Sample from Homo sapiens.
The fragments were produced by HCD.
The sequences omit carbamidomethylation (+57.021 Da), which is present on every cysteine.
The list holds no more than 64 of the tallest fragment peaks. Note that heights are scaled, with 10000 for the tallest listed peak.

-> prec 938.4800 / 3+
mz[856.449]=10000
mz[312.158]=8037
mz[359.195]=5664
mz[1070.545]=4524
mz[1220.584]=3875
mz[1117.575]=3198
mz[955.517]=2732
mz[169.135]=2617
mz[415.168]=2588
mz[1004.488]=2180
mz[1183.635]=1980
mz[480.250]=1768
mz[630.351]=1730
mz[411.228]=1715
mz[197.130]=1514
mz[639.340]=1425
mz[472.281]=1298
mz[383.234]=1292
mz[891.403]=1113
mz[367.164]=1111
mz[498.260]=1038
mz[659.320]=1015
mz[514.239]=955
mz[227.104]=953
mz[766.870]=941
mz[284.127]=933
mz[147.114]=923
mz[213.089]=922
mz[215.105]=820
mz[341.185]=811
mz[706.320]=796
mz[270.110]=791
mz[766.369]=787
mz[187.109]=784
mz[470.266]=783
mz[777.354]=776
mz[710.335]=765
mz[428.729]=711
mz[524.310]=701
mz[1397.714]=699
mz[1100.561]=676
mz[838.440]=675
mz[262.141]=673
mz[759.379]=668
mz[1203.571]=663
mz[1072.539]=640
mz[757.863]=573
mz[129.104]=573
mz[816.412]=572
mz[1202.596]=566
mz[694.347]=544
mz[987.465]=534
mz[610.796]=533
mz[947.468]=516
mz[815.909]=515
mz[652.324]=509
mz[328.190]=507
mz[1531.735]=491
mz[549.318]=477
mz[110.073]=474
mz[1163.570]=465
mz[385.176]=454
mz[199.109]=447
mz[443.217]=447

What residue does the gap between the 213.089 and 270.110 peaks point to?
The gap is 57.021, which matches glycine (G), residue mass 57.021.

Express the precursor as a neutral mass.
The value is 2812.418 Da, the product of (m/z − 1.00728) and 3.

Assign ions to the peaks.
Imm-H at 110.073; y1-H2O at 129.104; y1 at 147.114; int(PV-CO) at 169.135; int(VD-CO) at 187.109; int(PV) at 197.130; int(PE-CO) at 199.109; b2 at 213.089; int(VD) at 215.105; int(PE) at 227.104; y2 at 262.141; b3 at 270.110; int(PEG) at 284.127; int(PVD) at 312.158; int(DVL) at 328.190; y3-H2O at 341.185; y3 at 359.195; int(PEGT) at 385.176; int(PVDV) at 411.228; y8 2+ at 428.729; int(DVLD) at 443.217; y4 at 472.281; int(PEGTL) at 498.260; int(PVDVL) at 524.310; b11 2+ at 610.796; y6 at 630.351; int(PVDVLD) at 639.340; b12 2+ at 659.320; b14-NH3 2+ at 757.863; b14 2+ at 766.369; b14 2+ isotope at 766.870; b15 2+ at 815.909; b15 2+ isotope at 816.412; y8-H2O at 838.440; y8 at 856.449; b9 at 947.468; y9 at 955.517; y10 at 1070.545; y11 at 1183.635; b11 at 1220.584; b14 at 1531.735

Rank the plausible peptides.
* PDGELHANLLCPVDVLDVPEGTLPDK [99%]

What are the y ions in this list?
y1, y2, y3, y4, y6, y8, y9, y10 and y11.

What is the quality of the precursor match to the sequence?
Calculation gives m/z 938.4724, hence an error of +8.1 ppm.

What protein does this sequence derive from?
Iduronate 2-sulfatase (IDS, P22304), residues 174 to 199.